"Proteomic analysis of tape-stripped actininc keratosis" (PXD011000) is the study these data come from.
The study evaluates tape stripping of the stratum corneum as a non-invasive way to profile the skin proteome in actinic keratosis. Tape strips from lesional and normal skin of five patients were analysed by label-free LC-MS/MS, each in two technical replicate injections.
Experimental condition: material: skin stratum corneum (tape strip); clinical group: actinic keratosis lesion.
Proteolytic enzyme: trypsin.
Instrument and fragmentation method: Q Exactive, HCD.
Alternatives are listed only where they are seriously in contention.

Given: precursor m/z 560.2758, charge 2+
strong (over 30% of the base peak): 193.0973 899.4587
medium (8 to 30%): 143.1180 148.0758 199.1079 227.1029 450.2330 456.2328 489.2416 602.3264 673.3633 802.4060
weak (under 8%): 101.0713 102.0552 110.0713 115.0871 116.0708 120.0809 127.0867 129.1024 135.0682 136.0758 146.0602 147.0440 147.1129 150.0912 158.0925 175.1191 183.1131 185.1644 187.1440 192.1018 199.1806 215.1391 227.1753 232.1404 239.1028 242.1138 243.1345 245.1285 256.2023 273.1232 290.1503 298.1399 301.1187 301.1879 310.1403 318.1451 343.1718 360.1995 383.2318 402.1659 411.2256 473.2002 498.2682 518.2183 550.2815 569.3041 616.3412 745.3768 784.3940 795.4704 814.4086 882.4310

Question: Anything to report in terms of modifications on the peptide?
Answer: Reportable modification: yes; carbamidomethylation on the N-terminus.

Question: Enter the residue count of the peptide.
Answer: Its length is 9 residues.

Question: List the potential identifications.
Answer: (cam)-YPEALEQGR
P(correct): 0.85

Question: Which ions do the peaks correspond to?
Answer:
- 101.07: imm Q
- 102.06: imm E
- 136.08: imm Y
- 158.09: y1-NH3
- 175.12: y1
- 193.10: a1
- 199.11: int. PE-CO
- 215.14: int. LE-CO
- 227.10: int. PE
- 232.14: y2
- 243.13: int. LE
- 290.15: a2
- 298.14: int. PEA
- 318.15: b2
- 343.17: y3-NH3
- 360.20: y3
- 411.23: int. PEAL
- 450.23: y8^2+
- 489.24: y4
- 602.33: y5
- 673.36: y6
- 784.39: y7-H2O
- 802.41: y7
- 882.43: y8-NH3
- 899.46: y8

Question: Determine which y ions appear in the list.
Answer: y1, y2, y3, y4, y5, y6, y7 and y8.

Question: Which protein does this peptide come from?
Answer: Interleukin-36 gamma (IL36G, Q9NZH8), residues 63 to 71.

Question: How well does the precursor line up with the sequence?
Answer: Calculation gives m/z 560.2751, hence an error of +1.3 ppm.